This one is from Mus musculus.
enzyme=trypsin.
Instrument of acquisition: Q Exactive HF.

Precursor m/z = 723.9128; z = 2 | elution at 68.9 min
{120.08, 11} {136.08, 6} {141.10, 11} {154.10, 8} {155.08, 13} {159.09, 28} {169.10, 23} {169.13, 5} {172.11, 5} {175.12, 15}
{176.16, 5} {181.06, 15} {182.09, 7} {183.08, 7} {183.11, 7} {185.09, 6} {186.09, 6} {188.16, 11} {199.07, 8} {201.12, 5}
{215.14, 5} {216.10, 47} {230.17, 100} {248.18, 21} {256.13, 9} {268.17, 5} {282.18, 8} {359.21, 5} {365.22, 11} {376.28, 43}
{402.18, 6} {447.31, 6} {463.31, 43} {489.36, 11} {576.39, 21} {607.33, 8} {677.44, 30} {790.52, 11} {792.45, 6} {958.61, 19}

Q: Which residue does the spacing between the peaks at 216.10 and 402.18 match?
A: Subtraction gives 186.08, which matches the residue mass of tryptophan (W) (186.08).

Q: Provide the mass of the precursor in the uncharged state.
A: It comes to 1445.811 Da, via (m/z − 1.00728) × 2.

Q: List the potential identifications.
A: SQWSPALTISK[TMT6plex]
Confidence in the match: 0.99
Alternatives: none

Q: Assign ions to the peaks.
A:
376.28  y1
463.31  y2
576.39  y3
677.44  y4
790.52  y5
958.61  y7
216.10  b2
402.18  b3
199.07  b2-NH3
141.10  int PA-CO
169.10  int PA
183.11  int IS-H2O
185.09  int SP
201.12  int IS
215.14  int LT
256.13  int SPA
282.18  int PAL
159.09  immonium W
230.17  cleaved tag

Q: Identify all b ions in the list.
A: b2 and b3.

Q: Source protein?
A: Ubiquitin-conjugating enzyme E2 D2 (Ube2d2, P62838), residues 91 to 101 (other genes whose proteins hold it: 2).

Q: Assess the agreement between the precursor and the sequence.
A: Error +2.0 ppm vs. calculated m/z 723.9113.